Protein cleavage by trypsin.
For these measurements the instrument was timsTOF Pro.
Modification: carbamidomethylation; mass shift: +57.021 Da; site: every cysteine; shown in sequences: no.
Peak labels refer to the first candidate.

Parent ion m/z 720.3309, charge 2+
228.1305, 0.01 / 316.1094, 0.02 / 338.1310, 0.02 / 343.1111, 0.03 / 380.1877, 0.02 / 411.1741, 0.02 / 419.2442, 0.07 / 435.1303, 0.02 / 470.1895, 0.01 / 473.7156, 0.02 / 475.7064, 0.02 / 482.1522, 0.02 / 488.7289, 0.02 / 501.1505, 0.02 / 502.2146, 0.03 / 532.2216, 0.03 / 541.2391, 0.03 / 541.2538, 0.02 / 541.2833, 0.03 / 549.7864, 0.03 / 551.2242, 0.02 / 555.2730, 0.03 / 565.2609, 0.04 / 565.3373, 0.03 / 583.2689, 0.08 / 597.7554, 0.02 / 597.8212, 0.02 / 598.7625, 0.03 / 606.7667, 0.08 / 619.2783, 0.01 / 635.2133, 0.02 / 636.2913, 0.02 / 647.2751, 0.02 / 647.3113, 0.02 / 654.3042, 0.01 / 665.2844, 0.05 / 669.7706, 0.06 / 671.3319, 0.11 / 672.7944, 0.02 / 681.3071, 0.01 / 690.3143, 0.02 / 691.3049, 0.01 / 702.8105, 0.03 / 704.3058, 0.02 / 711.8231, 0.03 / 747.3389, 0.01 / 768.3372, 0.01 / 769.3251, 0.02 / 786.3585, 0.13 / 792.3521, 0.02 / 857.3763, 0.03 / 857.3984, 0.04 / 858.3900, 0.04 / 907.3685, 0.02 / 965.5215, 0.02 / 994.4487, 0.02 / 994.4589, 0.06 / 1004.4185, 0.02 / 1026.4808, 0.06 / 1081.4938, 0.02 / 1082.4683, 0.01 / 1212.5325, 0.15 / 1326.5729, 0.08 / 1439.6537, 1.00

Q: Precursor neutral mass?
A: M = (m/z − 1.00728) × 2 = 1438.647 Da.

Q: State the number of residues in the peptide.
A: The peptide is 12 residues long.

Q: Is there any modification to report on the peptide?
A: None.

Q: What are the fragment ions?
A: 228.1305 (b2+), 419.2442 (y3+), 488.7289 (y8-H2O++), 502.2146 (b9-H2O++), 541.2391 (y9++), 555.2730 (a5+), 565.2609 (b5-H2O+), 583.2689 (b5+), 597.7554 (y10-H2O++), 606.7667 (y10++), 636.2913 (b6-H2O+), 654.3042 (b6+), 671.3319 (y5+), 711.8231 (precursor-NH3++), 768.3372 (y6-H2O+), 769.3251 (b7+), 786.3585 (y6+), 857.3984 (y7+), 994.4487 (y8+), 1081.4938 (y9+), 1212.5325 (y10+), 1326.5729 (y11+), 1439.6537 (precursor+)

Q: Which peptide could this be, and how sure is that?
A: INMSHADHDLMR, probability 99%

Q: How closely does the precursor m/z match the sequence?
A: Compared with the calculated m/z (720.3296), the error amounts to +1.9 ppm.

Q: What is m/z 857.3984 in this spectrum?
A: The identity of the m/z 857.3984 peak is y7+: the last 7 residues (ADHDLMR), charge 1+.